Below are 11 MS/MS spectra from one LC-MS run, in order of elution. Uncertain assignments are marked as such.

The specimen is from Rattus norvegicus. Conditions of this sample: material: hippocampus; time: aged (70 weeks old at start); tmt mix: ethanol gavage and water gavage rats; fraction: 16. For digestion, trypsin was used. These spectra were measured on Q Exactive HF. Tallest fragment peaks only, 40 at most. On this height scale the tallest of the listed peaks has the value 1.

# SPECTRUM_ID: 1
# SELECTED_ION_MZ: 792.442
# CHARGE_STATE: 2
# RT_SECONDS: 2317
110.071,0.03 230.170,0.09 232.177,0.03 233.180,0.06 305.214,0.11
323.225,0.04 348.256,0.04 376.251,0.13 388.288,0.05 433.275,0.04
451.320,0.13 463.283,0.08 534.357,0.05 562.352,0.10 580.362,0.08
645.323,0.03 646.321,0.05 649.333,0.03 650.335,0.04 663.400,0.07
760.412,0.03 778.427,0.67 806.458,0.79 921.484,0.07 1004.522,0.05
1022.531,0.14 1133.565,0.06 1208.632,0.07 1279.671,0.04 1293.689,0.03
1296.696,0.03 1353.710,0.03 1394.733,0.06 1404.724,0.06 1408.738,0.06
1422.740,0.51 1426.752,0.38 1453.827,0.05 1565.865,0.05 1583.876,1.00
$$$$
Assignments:
* 305.214 = tag ion
* 348.256 = a1
* 376.251 = b1
* 451.320 = y1
* 463.283 = b2
* 534.357 = a3
* 562.352 = b3
* 580.362 = y2
* 663.400 = b4
* 760.412 = b5-H2O
* 778.427 = b5
* 806.458 = y4
* 921.484 = y5
* 1004.522 = b7
* 1022.531 = y6
* 1133.565 = b8
* 1208.632 = y8
* 1583.876 = prec
Peptide matches:
- [TMTpro]-ASVTDPEEK[TMTpro] (0.99)
Modified residues: a TMTpro tag on the N-terminus and a TMTpro tag on K9
Chemical formula: C56[13C]14H116N12[15N]4O24
Stretches of unproven order: P6-E7

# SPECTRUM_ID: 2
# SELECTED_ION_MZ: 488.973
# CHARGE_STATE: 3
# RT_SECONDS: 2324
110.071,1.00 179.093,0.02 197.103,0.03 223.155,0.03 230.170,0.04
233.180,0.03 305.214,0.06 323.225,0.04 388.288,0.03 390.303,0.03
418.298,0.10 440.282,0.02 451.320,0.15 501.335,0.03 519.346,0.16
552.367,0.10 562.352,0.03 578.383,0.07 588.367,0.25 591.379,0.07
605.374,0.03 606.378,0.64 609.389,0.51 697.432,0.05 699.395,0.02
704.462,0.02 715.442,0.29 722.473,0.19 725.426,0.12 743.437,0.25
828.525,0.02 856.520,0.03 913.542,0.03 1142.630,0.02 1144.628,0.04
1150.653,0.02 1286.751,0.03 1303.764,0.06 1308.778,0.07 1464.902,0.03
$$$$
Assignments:
* 110.071 = immonium H
* 305.214 = tag ion
* 390.303 = a1
* 418.298 = b1
* 451.320 = y1
* 501.335 = b2-H2O
* 519.346 = b2
* 552.367 = y2
* 578.383 = a3
* 588.367 = b3-H2O
* 591.379 = y3-H2O
* 606.378 = b3
* 609.389 = y3
* 704.462 = y4-H2O
* 715.442 = a4
* 722.473 = y4
* 725.426 = b4-H2O
* 743.437 = b4
* 828.525 = a5
* 856.520 = b5
* 913.542 = b6
* 1464.902 = prec
Peptide matches:
- [TMTpro]-LTSHLGTK[TMTpro] (0.99)
Modified residues: a TMTpro tag on the N-terminus and a TMTpro tag on K8
Chemical formula: C53[13C]14H115N13[15N]4O18
Stretches of unproven order: none

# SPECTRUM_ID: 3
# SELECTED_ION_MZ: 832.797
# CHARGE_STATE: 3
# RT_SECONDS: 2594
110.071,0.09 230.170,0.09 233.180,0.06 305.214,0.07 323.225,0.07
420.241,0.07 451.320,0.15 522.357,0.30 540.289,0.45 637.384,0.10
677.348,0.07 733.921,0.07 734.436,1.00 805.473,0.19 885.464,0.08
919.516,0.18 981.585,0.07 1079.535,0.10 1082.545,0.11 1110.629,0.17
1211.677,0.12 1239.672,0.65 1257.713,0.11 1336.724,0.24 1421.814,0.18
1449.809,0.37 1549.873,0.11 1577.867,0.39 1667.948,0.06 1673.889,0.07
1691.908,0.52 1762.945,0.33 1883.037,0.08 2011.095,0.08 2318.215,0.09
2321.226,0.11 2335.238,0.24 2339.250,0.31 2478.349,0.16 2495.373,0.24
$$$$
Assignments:
* 305.214 = tag ion
* 420.241 = b1
* 451.320 = y1
* 522.357 = y2
* 637.384 = y3
* 734.436 = y4
* 805.473 = y5
* 919.516 = y6
* 981.585 = b3
* 1110.629 = b4
* 1211.677 = a5
* 1239.672 = b5
* 1257.713 = y9
* 1336.724 = b6
* 1421.814 = a7
* 1449.809 = b7
* 1549.873 = a8
* 1577.867 = b8
* 1673.889 = b9-H2O
* 1691.908 = b9
* 1762.945 = b10
Peptide matches:
- [TMTpro]-DK[TMTpro]EEEPLQNAPDAK[TMTpro] (0.99)
Modified residues: a TMTpro tag on the N-terminus, a TMTpro tag on K2 and a TMTpro tag on K14
Chemical formula: C90[13C]21H181N21[15N]6O36
Stretches of unproven order: K2-E3

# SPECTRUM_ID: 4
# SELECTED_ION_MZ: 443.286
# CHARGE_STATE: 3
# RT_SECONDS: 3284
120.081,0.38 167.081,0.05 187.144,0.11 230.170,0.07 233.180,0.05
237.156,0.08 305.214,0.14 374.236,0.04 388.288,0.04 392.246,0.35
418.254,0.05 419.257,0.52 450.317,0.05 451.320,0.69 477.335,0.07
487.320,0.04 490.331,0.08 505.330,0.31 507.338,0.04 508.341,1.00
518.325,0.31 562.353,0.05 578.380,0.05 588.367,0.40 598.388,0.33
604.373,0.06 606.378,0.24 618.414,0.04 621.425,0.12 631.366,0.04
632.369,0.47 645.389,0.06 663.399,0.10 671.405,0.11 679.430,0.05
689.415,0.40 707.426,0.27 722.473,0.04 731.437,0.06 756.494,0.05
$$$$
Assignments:
* 305.214 = tag ion
* 392.246 = b1
* 451.320 = y1
* 477.335 = a2
* 487.320 = b2-H2O
* 490.331 = y2-H2O
* 505.330 = b2
* 508.341 = y2
* 578.380 = a3
* 588.367 = b3-H2O
* 606.378 = b3
* 621.425 = y3
* 679.430 = a4
* 689.415 = b4-H2O
* 707.426 = b4
* 722.473 = y4
Peptide matches:
- [TMTpro]-SLTTLGK[TMTpro] (0.99)
Modified residues: a TMTpro tag on the N-terminus and a TMTpro tag on K7
Chemical formula: C47[13C]14H108N10[15N]4O17
Stretches of unproven order: none

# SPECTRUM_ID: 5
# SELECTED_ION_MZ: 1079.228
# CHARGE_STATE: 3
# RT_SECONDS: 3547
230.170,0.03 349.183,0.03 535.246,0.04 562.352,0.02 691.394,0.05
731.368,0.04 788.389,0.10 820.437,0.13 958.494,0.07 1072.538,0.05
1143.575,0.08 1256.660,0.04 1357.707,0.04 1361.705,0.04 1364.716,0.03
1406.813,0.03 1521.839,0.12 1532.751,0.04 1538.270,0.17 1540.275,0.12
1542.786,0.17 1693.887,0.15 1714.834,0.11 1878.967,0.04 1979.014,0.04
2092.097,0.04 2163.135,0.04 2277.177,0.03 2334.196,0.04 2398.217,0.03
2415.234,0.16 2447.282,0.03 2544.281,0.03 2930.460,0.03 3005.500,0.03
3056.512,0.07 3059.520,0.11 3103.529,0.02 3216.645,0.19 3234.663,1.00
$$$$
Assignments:
* 349.183 = y3
* 535.246 = y5
* 562.352 = b3
* 691.394 = b4
* 731.368 = y7
* 788.389 = y8
* 820.437 = b5
* 958.494 = y10
* 1072.538 = y11
* 1143.575 = y12
* 1256.660 = y13
* 1357.707 = y14
* 1406.813 = b8
* 1521.839 = b9
* 1542.786 = y16
* 1693.887 = b11
* 1714.834 = y18
* 1878.967 = b13
* 2398.217 = y22-H2O
Peptide matches:
- [TMTpro]-SGLEEPGK[TMTpro]DGDGQTLANGLGPVGESSR (0.99)
Modified residues: a TMTpro tag on the N-terminus and a TMTpro tag on K8
Chemical formula: C123[13C]14H225N35[15N]4O50
Stretches of unproven order: S1-L3, P6-K8, G10-D11, G12-Q13, G18-L19, P21-V22, G23-E24, S25-R27

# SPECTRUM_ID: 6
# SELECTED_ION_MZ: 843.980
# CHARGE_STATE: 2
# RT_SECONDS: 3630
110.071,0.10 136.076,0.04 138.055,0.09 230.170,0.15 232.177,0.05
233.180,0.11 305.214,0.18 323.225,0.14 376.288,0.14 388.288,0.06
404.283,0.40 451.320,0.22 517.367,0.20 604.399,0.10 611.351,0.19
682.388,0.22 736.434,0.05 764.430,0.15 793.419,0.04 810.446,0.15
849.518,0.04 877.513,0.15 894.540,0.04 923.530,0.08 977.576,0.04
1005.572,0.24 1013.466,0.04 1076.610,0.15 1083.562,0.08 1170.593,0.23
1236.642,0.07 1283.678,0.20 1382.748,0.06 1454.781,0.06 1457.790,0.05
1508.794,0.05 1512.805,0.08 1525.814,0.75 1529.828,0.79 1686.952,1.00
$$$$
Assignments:
* 305.214 = tag ion
* 376.288 = a1
* 404.283 = b1
* 451.320 = y1
* 517.367 = b2
* 604.399 = b3
* 611.351 = y2
* 682.388 = y3
* 736.434 = a4
* 764.430 = b4
* 793.419 = y4-NH3
* 810.446 = y4
* 849.518 = a5
* 877.513 = b5
* 923.530 = y5
* 977.576 = a6
* 1005.572 = b6
* 1076.610 = b7
* 1083.562 = y6
* 1170.593 = y7
* 1236.642 = b8
* 1283.678 = y8
* 1686.952 = prec
Peptide matches:
- [TMTpro]-VISC[Carbamidomethyl]LQAC[Carbamidomethyl]K[TMTpro] (0.99)
Modified residues: a TMTpro tag on the N-terminus, carbamidomethylation on C4, carbamidomethylation on C8 and a TMTpro tag on K9
Chemical formula: C60[13C]14H129N15[15N]4O20S2
Stretches of unproven order: none

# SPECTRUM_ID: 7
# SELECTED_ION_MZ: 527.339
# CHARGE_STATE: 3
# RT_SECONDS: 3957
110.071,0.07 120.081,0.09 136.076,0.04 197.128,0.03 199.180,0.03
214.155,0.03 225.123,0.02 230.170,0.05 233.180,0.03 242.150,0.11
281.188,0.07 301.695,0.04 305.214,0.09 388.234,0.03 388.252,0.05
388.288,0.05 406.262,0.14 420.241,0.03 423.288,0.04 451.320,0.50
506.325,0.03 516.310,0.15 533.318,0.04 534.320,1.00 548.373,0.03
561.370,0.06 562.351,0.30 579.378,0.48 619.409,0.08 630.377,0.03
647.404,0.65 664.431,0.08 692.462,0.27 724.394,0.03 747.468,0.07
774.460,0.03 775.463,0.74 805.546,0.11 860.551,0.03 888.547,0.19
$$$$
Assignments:
* 214.155 = internal-QL-CO
* 242.150 = internal-QL
* 305.214 = tag ion
* 406.262 = b1
* 451.320 = y1
* 506.325 = a2
* 516.310 = b2-H2O
* 534.320 = b2
* 561.370 = y2-H2O
* 562.351 = y2-NH3
* 579.378 = y2
* 619.409 = a3
* 630.377 = b3-NH3
* 647.404 = b3
* 692.462 = y3
* 747.468 = a4
* 775.463 = b4
* 805.546 = y4
* 860.551 = a5
* 888.547 = b5
Peptide matches:
- [TMTpro]-TQLQLLQK[TMTpro] (0.99)
Modified residues: a TMTpro tag on the N-terminus and a TMTpro tag on K8
Chemical formula: C59[13C]14H128N14[15N]4O19
Stretches of unproven order: none

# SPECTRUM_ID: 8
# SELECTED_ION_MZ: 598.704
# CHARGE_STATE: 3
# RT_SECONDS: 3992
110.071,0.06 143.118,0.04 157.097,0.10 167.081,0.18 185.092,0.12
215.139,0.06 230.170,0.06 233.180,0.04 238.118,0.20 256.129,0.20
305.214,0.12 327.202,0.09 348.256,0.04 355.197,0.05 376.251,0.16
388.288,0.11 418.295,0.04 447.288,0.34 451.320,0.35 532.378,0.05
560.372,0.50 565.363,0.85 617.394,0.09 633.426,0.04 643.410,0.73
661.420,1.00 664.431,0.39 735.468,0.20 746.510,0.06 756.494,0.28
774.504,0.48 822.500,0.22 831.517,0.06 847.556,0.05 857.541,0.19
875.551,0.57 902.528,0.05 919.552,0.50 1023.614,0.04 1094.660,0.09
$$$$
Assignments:
* 157.097 = internal-PS-CO
* 167.081 = internal-PS-H2O
* 185.092 = internal-PS
* 215.139 = internal-LT
* 238.118 = internal-PSA-H2O
* 256.129 = internal-PSA
* 305.214 = tag ion
* 348.256 = a1
* 355.197 = internal-PSAV
* 376.251 = b1
* 447.288 = b2
* 451.320 = y1
* 532.378 = a3
* 560.372 = b3
* 565.363 = y2
* 633.426 = a4
* 643.410 = b4-H2O
* 661.420 = b4
* 664.431 = y3
* 735.468 = y4
* 746.510 = a5
* 756.494 = b5-H2O
* 774.504 = b5
* 822.500 = y5
* 847.556 = a6
* 857.541 = b6-H2O
* 875.551 = b6
* 902.528 = y6-NH3
* 919.552 = y6
Peptide matches:
- [TMTpro]-AALTLTPSAVNK[TMTpro] (0.99)
Modified residues: a TMTpro tag on the N-terminus and a TMTpro tag on K12
Chemical formula: C68[13C]14H142N16[15N]4O23
Stretches of unproven order: none

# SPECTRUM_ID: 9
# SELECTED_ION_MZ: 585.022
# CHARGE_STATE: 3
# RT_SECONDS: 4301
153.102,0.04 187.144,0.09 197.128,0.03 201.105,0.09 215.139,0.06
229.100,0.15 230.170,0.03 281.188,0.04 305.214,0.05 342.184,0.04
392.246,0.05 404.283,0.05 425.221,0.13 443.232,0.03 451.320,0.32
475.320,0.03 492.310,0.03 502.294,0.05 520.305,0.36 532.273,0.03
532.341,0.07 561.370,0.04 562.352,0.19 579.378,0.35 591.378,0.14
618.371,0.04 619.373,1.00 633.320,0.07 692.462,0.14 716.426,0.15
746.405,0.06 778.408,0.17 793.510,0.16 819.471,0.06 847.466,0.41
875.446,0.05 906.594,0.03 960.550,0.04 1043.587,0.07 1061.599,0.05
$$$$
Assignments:
* 187.144 = internal-IT-CO
* 197.128 = internal-VP
* 201.105 = internal-PM-CO
* 215.139 = internal-IT
* 229.100 = internal-PM
* 305.214 = tag ion
* 342.184 = internal-PMI
* 392.246 = b1
* 443.232 = internal-PMIT
* 451.320 = y1
* 492.310 = a2
* 502.294 = b2-H2O
* 520.305 = b2
* 561.370 = y2-H2O
* 562.352 = y2-NH3
* 579.378 = y2
* 591.378 = a3
* 619.373 = b3
* 692.462 = y3
* 716.426 = b4
* 793.510 = y4
* 819.471 = a5
* 847.466 = b5
* 906.594 = y5
* 960.550 = b6
* 1043.587 = b7-H2O
* 1061.599 = b7
Peptide matches:
- [TMTpro]-SQVPMITLQK[TMTpro] (0.99)
Modified residues: a TMTpro tag on the N-terminus and a TMTpro tag on K10
Chemical formula: C66[13C]14H139N15[15N]4O21S
Stretches of unproven order: none

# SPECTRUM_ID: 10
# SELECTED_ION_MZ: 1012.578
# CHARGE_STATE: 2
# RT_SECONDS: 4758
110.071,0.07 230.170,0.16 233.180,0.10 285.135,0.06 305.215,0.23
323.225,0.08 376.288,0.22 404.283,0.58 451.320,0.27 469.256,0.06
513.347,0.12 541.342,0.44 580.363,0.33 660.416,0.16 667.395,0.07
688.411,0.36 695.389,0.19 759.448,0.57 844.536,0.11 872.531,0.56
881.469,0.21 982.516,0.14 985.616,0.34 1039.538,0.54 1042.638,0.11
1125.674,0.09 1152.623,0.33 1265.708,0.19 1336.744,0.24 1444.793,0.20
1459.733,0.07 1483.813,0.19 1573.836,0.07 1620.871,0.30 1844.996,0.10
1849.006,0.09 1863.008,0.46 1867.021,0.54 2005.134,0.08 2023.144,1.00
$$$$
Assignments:
* 110.071 = immonium H
* 285.135 = internal-HF
* 305.215 = tag ion
* 376.288 = a1
* 404.283 = b1
* 451.320 = y1
* 469.256 = internal-HFAL
* 513.347 = a2
* 541.342 = b2
* 580.363 = y2
* 660.416 = a3
* 688.411 = b3
* 695.389 = y3
* 759.448 = b4
* 844.536 = a5
* 872.531 = b5
* 881.469 = y4
* 982.516 = y5
* 985.616 = b6
* 1039.538 = y6
* 1042.638 = b7
* 1125.674 = b8-H2O
* 1152.623 = y7
* 1265.708 = y8
* 1336.744 = y9
* 1444.793 = b10
* 1483.813 = y10
* 1573.836 = b11
* 1620.871 = y11
Peptide matches:
- [TMTpro]-VHFALLGTWDEK[TMTpro] (0.99)
Modified residues: a TMTpro tag on the N-terminus and a TMTpro tag on K12
Chemical formula: C83[13C]14H148N18[15N]4O24
Stretches of unproven order: none

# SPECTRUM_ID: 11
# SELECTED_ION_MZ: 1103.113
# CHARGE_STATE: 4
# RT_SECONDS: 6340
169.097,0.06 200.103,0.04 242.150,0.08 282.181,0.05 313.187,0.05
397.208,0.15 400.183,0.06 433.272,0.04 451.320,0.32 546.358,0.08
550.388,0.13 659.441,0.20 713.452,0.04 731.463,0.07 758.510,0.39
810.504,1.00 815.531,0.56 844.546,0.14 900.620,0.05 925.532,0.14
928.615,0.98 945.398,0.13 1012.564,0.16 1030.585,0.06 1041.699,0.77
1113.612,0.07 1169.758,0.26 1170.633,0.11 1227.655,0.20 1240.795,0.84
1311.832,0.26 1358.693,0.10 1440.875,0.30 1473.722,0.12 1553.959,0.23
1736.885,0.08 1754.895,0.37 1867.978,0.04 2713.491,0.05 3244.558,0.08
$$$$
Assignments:
* 451.320 = y1
* 713.452 = b4-H2O
* 731.463 = b4
* 844.546 = b5
* 1030.585 = y7
* 2713.491 = y22
Peptide matches:
- [TMTpro]-AELILPNGQEVDIPISYLTSVSSLIVWHPANPAEK[TMTpro] (0.60)